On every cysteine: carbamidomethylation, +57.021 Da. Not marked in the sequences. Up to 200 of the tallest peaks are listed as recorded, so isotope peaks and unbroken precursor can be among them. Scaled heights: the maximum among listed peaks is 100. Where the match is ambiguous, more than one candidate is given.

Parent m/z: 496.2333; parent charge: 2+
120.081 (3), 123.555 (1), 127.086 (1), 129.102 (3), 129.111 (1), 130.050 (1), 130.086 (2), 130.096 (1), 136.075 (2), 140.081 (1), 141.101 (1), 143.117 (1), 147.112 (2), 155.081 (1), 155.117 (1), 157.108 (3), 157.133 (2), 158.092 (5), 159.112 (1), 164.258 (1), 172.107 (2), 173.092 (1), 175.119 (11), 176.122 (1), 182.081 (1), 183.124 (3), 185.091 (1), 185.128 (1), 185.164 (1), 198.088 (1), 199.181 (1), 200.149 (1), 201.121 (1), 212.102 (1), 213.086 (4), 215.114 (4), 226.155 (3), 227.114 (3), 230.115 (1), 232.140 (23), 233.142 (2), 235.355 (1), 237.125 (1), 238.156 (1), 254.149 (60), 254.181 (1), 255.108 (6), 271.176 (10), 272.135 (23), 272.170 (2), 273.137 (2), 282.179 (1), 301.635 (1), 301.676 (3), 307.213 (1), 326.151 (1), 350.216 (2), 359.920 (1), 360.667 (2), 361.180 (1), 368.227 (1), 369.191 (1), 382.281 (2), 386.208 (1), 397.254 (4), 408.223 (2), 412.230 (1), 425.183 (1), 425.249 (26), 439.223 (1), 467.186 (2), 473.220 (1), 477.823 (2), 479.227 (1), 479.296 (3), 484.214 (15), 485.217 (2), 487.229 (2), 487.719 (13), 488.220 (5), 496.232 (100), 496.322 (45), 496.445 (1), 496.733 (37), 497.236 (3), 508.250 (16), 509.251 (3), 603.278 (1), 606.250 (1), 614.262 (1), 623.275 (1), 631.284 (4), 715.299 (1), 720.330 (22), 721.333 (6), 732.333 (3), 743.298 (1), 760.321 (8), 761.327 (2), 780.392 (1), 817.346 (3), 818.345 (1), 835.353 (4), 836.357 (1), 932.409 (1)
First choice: RDPDFEGR (confident, 99%)
Molecular formula: C41H62N14O15
Error: +0.1 ppm
Share of listed intensity explained: 62%
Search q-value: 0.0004
Observed mass: 990.452 Da
Peak annotations: imm(F) 120.081; a1 129.111; y1-H2O 157.108; y1-NH3 158.092; y1 175.119; y1 13C 176.122; internal DP-CO 185.091; internal DP 213.086; y2-NH3 215.114; y2 232.140; y2 13C 233.142; b2-NH3 255.108; b2 272.135; b2 13C 273.137; y6(2+) 360.667; y3 361.180; b3 369.191; b4-NH3 467.186; b4 484.214; b4 13C 485.217; precursor-H2O(2+) 487.229; precursor-NH3(2+) 487.719; precursor-NH3(2+) 13C 488.220; precursor(2+) 496.232; precursor(2+) 13C 496.733; precursor(2+) 13C2 497.236; y4 508.250; y4 13C 509.251; y5-NH3 606.250; b5-NH3 614.262; y5 623.275; b5 631.284; y6 720.330; y6 13C 721.333; a6 732.333; b6-NH3 743.298; b6 760.321; b6 13C 761.327; b7 817.346; b7 13C 818.345; y7 835.353; y7 13C 836.357

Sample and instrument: In terms of species, the sample is from Mus musculus. Experimental condition: material: prostate tissue small extracellular vesicles; extract: ultracentrifugation with iodixanol density cushion. Peptides were produced with trypsin as the protease. Acquired on Q Exactive HF with HCD.